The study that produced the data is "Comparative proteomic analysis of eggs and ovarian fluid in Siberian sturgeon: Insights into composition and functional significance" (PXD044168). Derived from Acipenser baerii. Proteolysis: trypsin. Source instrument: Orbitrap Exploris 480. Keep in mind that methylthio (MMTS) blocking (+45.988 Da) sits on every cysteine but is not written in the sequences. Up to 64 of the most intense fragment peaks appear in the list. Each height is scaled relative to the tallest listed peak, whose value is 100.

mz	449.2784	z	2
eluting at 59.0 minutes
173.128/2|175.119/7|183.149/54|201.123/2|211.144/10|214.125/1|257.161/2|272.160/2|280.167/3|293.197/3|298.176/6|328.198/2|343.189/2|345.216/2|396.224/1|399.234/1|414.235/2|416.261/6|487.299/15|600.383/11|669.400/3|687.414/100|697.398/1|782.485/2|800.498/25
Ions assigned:
173.128	internal-IS-CO
175.119	y1
183.149	a2
201.123	internal-IS
211.144	b2
257.161	y2-NH3
272.160	internal-SLA
280.167	b3-H2O
298.176	b3
328.198	y3-NH3
399.234	y4-NH3
416.261	y4
487.299	y5
600.383	y6
669.400	y7-H2O
687.414	y7
782.485	y8-H2O
800.498	y8
Shortlist:
1. PISLAAAVR (0.99)
Modifications: none
Elemental formula: C40H72N12O11
Theoretical neutral mass: 896.5444 Da
Matched intensity: 95%
Cleavages seen: 6 of 8
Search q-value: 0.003
Neutral mass: 896.542 Da